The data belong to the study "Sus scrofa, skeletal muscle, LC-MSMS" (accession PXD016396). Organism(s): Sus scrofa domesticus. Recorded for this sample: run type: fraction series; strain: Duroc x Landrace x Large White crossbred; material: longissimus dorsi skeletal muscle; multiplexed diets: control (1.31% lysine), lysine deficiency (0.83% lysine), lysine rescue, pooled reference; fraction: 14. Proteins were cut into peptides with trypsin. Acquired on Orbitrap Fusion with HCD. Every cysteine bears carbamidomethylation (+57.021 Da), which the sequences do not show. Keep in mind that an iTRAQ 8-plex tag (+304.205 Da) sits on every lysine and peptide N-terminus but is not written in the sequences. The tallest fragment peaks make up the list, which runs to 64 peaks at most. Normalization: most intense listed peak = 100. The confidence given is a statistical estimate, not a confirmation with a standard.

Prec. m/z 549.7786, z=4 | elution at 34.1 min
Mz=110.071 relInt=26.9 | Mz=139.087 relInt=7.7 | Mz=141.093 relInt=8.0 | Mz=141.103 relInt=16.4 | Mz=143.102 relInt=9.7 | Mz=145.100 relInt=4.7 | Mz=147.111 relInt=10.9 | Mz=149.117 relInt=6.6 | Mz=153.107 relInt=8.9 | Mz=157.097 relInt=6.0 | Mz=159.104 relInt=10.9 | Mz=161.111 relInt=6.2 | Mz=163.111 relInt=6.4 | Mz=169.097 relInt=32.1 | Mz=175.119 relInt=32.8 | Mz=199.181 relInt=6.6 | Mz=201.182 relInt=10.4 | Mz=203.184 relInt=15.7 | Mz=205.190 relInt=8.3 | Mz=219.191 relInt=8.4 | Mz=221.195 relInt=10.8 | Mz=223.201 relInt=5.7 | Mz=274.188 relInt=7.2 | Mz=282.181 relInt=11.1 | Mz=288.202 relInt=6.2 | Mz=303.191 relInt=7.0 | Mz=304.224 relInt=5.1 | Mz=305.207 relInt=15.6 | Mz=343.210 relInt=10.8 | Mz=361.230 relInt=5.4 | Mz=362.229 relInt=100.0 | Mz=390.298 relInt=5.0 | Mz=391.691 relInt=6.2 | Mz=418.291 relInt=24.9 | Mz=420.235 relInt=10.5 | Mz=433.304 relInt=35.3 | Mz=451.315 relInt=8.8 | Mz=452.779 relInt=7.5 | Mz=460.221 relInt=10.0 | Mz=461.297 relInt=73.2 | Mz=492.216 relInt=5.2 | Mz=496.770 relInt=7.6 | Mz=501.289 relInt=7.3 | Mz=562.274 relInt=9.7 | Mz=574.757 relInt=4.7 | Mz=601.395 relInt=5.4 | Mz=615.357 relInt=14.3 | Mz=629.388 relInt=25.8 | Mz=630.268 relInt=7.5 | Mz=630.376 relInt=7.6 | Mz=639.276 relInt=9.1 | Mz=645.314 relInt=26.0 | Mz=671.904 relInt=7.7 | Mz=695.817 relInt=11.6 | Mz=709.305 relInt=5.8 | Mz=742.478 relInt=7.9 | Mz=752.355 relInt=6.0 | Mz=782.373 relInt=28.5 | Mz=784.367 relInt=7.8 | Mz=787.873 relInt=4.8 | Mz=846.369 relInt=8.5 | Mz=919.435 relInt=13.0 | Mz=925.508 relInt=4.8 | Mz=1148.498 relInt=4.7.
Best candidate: GVPALIENDHHM(ox)NCIR [0.99]
Mods: oxidation on M12 | Monoisotopic mass: 2195.0882 Da | Precursor error: -1.3 ppm | Explained intensity: 56%
Annotated peaks: 110.071: immonium H; 141.103: int. PA-28; 169.097: int. PA; 175.119: y1; 282.181: int. PAL; 288.202: y2; 362.229: b1; 433.304: a2; 461.297: b2; 492.216: y7^2+; 562.274: y4; 601.395: a4; 629.388: b4; 645.314: y5-64; 709.305: y5; 742.478: b5; 752.355: y12-64^2+; 782.373: y6-64; 784.367: y12^2+; 846.369: y6; 1148.498: y9-64